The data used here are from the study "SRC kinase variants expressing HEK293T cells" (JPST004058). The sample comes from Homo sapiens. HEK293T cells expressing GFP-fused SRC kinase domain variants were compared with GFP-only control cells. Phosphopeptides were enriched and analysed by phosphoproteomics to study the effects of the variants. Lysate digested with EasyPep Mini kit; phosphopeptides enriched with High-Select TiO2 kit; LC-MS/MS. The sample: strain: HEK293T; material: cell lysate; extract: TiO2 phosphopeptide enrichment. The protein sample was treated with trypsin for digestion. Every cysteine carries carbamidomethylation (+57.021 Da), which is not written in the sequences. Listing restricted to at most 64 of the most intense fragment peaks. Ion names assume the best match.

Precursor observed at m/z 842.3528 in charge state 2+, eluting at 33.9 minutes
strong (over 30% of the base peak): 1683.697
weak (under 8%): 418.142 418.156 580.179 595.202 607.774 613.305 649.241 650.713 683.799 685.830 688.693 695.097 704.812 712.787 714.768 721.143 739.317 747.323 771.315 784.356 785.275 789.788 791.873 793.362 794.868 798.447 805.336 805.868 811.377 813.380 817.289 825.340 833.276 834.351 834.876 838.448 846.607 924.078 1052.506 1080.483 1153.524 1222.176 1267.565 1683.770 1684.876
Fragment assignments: y2 (418.14) | b5 (739.32) | parent-H3PO4 2+ (793.36) | a8 (1052.51) | b8 (1080.48) | parent (1683.70)
Top hit: Y(+79.97)IRPEMPIADY(+79.97)R 90%
Modified residues: phosphorylation on Y1 and phosphorylation on Y11 | Bond coverage: 3 of 11 | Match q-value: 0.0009 | Protein: Apoptosis-enhancing nuclease (AEN, Q8WTP8) | Observed mass: 1682.691 Da | Order taken from the database: Y1-E5, M6-I8, A9-D10, Y11-R12